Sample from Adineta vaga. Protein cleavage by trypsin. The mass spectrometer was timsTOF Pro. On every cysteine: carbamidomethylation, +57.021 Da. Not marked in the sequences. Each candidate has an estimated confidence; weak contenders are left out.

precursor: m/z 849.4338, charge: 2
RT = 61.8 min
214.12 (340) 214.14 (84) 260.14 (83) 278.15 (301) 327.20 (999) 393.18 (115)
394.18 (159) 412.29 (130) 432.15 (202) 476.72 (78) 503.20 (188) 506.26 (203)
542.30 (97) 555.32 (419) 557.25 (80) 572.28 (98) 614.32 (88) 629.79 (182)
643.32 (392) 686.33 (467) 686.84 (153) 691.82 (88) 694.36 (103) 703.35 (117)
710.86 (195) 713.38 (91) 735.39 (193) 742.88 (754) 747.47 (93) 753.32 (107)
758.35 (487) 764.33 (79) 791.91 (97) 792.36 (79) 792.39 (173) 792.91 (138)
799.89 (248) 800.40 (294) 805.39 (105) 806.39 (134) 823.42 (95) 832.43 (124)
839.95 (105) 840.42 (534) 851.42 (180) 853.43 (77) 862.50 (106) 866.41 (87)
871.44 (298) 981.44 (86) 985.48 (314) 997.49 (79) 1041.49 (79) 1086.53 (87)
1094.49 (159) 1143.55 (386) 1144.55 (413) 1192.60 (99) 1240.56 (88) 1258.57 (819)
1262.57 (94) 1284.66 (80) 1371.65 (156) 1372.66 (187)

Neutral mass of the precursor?
Result 1696.853 Da; calc: (m/z − 1.00728) × 2.

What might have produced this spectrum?
VNLLDGTNIDHIDMK - secure, 99%

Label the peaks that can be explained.
- 214.12: b2
- 260.14: y2-H2O
- 278.15: y2
- 327.20: b3
- 393.18: y3
- 506.26: y4
- 555.32: b5
- 572.28: y10²⁺
- 629.79: y11²⁺
- 643.32: y5
- 686.33: y12²⁺
- 710.86: b13²⁺
- 713.38: b7
- 742.88: y13²⁺
- 758.35: y6
- 799.89: y14²⁺
- 800.40: y14²⁺ 13C
- 840.42: p-H2O²⁺
- 853.43: y7-H2O
- 871.44: y7
- 985.48: y8
- 1086.53: y9
- 1143.55: y10
- 1144.55: y10 13C
- 1192.60: b11
- 1240.56: y11-H2O
- 1258.57: y11
- 1371.65: y12
- 1372.66: y12 13C

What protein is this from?
Dynactin subunit 2 (JYZ213_LOCUS7716, A0A813W5Z5, Adineta steineri), residues 246 to 260 (other genes whose proteins hold it: 2).

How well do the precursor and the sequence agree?
The calculated m/z is 849.4300, so the error is +4.5 ppm.

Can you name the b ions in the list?
b2, b3, b5, b7, b11 and b13.

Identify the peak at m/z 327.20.
The ion b3 accounts for m/z 327.20: the first 3 residues (VNL), charge 1+.